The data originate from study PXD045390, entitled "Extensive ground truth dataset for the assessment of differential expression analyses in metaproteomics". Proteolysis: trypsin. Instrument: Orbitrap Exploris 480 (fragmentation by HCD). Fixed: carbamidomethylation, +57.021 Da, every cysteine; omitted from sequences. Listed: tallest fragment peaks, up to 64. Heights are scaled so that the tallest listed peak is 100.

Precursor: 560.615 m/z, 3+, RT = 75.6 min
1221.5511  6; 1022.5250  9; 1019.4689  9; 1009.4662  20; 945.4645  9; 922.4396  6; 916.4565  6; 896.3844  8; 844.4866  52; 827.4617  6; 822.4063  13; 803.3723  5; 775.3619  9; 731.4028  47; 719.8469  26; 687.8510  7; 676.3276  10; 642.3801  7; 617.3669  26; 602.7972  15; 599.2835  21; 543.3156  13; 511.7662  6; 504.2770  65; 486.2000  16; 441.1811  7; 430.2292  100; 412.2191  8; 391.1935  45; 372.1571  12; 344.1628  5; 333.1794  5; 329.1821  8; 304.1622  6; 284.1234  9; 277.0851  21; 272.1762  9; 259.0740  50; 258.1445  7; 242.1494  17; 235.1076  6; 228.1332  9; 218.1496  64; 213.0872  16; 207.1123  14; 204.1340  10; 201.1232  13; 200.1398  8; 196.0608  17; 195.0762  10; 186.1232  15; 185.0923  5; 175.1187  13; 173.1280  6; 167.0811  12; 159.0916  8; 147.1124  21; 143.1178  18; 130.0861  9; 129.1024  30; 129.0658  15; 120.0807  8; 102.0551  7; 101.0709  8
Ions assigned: y1 = 147.1124, y2 = 218.1496, y3 = 333.1794, y4 = 430.2292, y5 = 543.3156, y6 = 642.3801, y9 = 1019.4689, y11^2 = 602.7972, y12^2 = 676.3276, y13^2 = 719.8469, b2 = 129.0658, b3 = 242.1494, b4 = 329.1821, y1-H2O = 129.1024, y1-NH3 = 130.0861, y2-H2O = 200.1398, y2-NH3 = 201.1232, y4-H2O = 412.2191, y13-CH4SO^2 = 687.8510, a2 = 101.0709, internal GIS = 258.1445, internal PDA = 284.1234, imm. F = 120.0807
Possible sequences:
  AGISFGKDDM[Oxidation]VIPDAK (near certain, 99%)
Mods: oxidation on M10; Formula: C73H118N18O25S; Calculated monoisotopic mass: 1678.8236 Da; Intensity explained: 39%; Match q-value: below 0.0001; Order not fixed by the main ion series: A1-G2, G6-K7, D8-M10